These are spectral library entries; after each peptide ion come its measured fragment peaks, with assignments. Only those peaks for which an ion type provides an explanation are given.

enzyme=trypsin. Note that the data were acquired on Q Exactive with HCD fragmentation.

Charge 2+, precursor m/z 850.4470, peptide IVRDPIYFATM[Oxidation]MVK
1) 120.081 (100) <immonium F>
2) 818.447 (96) <p-64^2>
3) 147.113 (95) <y1>
4) 129.102 (86) <y1-18>
5) 136.076 (73) <immonium Y>
6) 484.288 (70) <b4>
7) 857.491 (56) <b7>
8) 130.086 (55) <y1-17>
9) 246.181 (40) <y2>
10) 1176.638 (40) <b10>
11) 1004.554 (40) <b8>
12) 579.819 (39) <b10-18^2>
13) 1075.593 (32) <b9>
14) 377.222 (31) <y3>
15) 694.426 (31) <b6>
16) 185.165 (29) <a2>
17) 1158.622 (28) <b10-18>
18) 538.301 (24) <b9^2>
19) 460.260 (24) <y4-64>
20) 502.785 (24) <b8^2>
21) 213.160 (19) <b2>
22) 369.259 (19) <b3>
23) 666.433 (19) <a6>
24) 829.498 (19) <a7>
25) 1259.684 (18) <b11-64>
26) 1148.652 (14) <a10>
27) 1390.719 (14) <b12-64>
Chance of being right: 95%

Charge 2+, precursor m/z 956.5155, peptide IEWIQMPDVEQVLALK
1) 159.092 (100) <immonium W>
2) 1111.635 (70) <y10>
3) 429.213 (47) <b3>
4) 243.134 (39) <b2>
5) 272.176 (29) <int. WI-28>
6) 1242.677 (20) <y11>
7) 428.229 (16) <int. WIQ>
8) 668.325 (15) <int. PDVEQV>
9) 242.150 (15) <int. IQ>
10) 215.139 (14) <a2>
11) 569.256 (14) <int. PDVEQ>
12) 444.318 (13) <y4>
13) 300.172 (12) <int. WI>
14) 441.198 (12) <int. PDVE>
15) 1353.711 (12) <y12-17>
16) 1370.734 (10) <y12>
17) 316.129 (10) <int. EW>
18) 411.202 (9) <b3-18>
19) 312.155 (9) <int. PDV>
20) 542.301 (8) <b4>
21) 331.234 (8) <y3>
22) 543.388 (8) <y5>
23) 899.556 (7) <y8>
24) 671.447 (6) <y6>
25) 129.102 (6) <y1-18>
26) 213.087 (6) <int. PD>
27) 260.197 (6) <y2>
28) 298.118 (5) <int. EW-18>
29) 147.113 (5) <y1>
30) 557.270 (5) <int. EWIQ>
31) 260.107 (5) <int. QM>
32) 1483.821 (5) <y13>
33) 373.190 (4) <int. IQM>
34) 357.176 (4) <int. VEQ>
35) 1352.725 (3) <y12-18>
36) 288.135 (3) <int. EW-28>
37) 1014.585 (3) <y9>
38) 232.111 (3) <int. QM-28>
39) 339.166 (3) <int. VEQ-18>
Chance of being right: 99%